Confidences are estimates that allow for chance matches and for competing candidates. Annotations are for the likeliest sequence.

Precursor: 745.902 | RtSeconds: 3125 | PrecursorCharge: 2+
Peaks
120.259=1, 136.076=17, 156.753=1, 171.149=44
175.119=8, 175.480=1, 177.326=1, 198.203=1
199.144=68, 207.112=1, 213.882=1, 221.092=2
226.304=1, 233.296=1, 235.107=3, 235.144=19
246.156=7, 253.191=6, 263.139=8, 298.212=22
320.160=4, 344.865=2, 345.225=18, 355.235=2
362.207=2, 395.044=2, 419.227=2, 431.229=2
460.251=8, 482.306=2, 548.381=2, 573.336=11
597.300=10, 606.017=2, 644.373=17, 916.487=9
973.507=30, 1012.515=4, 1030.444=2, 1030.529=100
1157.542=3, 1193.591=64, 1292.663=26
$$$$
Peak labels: [(136.076, "imm Y"), (171.149, "a(2)"), (175.119, "y(1)"), (199.144, "b(2)"), (221.092, "int. YG"), (235.144, "int. VY-CO"), (246.156, "y(2)"), (263.139, "int. VY"), (298.212, "b(3)"), (320.160, "int. VYG"), (345.225, "y(3)"), (362.207, "int. VVY"), (419.227, "int. VVYG"), (460.251, "y(4)"), (573.336, "y(5)"), (597.300, "y(12)(2+)"), (644.373, "y(6)"), (916.487, "y(9)"), (973.507, "y(10)"), (1012.515, "y(11)-H2O"), (1030.529, "y(11)"), (1193.591, "y(12)"), (1292.663, "y(13)")]
Possible peptides: {"VVVYGGGNTALDVAR": "confident, 99%"}
Chemical formula: C65H107N19O21
Calculated monoisotopic mass: 1489.7889 Da
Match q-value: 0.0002
From protein: Glutamate synthase (THSYN_07090, A0A2K8U5A5)
Residues the ladder does not order: G7-T9

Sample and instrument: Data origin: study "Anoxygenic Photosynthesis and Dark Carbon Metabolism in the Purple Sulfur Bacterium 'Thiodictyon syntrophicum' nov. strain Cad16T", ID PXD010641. Species sampled: Candidatus Thiodictyon syntrophicum str. Cad16. Cell pellets lysed in sodium deoxycholate, sonicated, digested with iST kit; nanoLC C18 column, Q Exactive DDA, label-free quantification with MaxQuant. Sample details: strain: Cad16T; genome: GCA_002813775.1; material: cells from in situ dialysis bag culture; medium: autotrophic Pfennig's medium II; setting: Lake Cadagno chemocline, in situ. The protein sample was treated with trypsin for digestion. Acquisition details: instrument Q Exactive, fragmentation HCD.